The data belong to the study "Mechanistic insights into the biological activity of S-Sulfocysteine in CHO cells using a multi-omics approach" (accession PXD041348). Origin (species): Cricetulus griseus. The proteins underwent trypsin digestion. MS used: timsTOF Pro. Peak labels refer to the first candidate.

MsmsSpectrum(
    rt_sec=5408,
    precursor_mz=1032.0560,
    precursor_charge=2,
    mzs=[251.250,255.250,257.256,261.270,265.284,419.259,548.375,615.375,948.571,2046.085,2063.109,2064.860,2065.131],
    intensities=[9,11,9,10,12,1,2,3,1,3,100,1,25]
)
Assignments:
948.57 y6
419.26 b1
615.38 b3
2063.11 prec
Assignment: [TMTpro]-NPVPC[Carbamidomethyl]QDPITGEK[TMTpro] [fairly confident]
Calculated monoisotopic mass: 2062.1014 Da | Error: -1.9 ppm | Cleavages seen: 3 of 12 | From protein: Aldehyde dehydrogenase family 16 member A1 (Aldh16a1, G3I000) | Protein positions: 55-67 | Protein's organism: Cricetulus griseus | Measured neutral mass: 2062.097 Da | Stretches of unproven order: P2-V3, P4-D7, P8-K13